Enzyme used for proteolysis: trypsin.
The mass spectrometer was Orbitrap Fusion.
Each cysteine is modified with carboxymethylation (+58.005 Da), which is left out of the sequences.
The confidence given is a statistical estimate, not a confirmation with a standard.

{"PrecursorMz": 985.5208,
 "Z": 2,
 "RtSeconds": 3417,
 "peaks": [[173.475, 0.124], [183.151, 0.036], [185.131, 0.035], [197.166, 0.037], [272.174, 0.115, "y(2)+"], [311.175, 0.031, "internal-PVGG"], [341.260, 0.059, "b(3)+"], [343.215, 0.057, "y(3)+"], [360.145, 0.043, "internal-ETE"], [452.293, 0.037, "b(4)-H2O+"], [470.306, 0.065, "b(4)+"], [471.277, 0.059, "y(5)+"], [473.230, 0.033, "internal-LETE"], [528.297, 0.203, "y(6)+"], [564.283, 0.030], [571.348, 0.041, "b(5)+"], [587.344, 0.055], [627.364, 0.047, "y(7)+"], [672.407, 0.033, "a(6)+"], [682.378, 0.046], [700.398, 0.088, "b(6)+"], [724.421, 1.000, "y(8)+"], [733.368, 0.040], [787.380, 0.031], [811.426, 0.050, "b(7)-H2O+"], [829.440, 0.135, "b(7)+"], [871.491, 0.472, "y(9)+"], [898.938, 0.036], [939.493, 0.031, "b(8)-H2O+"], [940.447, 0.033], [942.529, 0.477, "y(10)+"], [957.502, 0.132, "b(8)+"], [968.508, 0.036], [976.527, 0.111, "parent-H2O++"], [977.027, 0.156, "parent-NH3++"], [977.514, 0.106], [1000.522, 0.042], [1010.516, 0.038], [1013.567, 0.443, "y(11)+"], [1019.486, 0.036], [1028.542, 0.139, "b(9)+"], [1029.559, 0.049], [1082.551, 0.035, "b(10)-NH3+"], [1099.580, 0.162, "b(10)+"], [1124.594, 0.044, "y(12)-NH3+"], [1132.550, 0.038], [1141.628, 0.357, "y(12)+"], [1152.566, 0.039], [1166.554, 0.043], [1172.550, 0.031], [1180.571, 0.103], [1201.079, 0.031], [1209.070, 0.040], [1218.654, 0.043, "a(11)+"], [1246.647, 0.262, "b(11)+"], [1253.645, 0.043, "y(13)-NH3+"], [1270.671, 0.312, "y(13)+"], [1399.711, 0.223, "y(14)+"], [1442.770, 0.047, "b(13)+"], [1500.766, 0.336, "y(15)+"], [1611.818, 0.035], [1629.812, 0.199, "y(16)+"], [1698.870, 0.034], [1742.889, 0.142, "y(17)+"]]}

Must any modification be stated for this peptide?
Negative.

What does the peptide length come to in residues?
Number of residues: 19.

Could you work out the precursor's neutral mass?
Take the m/z, subtract 1.00728, multiply what remains by 2, and you get 1969.027 Da.

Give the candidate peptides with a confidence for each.
KVLETEEQAAFPVGGAAPR
Confidence: 99%

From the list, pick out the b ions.
b3, b4, b5, b6, b7, b8, b9, b10, b11 and b13.